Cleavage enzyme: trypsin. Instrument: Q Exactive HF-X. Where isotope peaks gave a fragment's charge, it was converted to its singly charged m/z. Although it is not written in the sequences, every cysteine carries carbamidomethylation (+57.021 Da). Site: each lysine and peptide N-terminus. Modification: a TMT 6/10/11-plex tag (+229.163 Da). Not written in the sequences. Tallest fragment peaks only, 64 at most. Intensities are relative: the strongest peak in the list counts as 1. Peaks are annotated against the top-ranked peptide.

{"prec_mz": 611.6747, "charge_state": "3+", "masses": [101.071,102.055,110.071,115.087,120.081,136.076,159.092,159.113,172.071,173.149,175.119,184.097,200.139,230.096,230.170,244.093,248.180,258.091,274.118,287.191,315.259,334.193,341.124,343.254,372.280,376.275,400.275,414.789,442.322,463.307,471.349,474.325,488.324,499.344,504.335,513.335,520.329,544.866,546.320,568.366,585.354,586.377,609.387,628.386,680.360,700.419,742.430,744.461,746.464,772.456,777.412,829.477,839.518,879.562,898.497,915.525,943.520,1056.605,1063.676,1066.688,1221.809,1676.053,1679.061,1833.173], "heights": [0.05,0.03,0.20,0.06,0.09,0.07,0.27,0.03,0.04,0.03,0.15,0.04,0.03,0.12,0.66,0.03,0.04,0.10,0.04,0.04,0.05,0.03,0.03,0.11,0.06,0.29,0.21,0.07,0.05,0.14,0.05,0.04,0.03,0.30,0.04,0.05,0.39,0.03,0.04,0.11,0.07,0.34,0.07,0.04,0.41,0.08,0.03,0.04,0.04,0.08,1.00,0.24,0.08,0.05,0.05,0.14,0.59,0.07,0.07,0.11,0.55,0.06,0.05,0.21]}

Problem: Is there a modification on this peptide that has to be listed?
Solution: No modifications to list.

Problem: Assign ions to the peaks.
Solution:
376.275: y1
463.307: y2
520.329: y3
680.360: y4
777.412: y5
287.191: b1
400.275: b2
499.344: b3
586.377: b4
772.456: b5
829.477: b6
943.520: b7
1056.605: b8
568.366: b4-H2O
372.280: a2
471.349: a3
744.461: a5
915.525: a7
172.071: GN internal
230.096: PC-CO internal
258.091: PC internal
274.118: SW internal
159.092: immonium W
230.170: intact tag

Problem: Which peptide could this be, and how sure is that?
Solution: GLVSWGNIPCGSK
Match confidence: firm

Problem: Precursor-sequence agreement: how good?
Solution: The expected m/z is 611.6746, making the error +0.1 ppm.

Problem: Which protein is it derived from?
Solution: Kallikrein-6 (KLK6, Q92876), residues 209 to 221.

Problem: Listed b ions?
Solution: b1, b2, b3, b4, b5, b6, b7 and b8.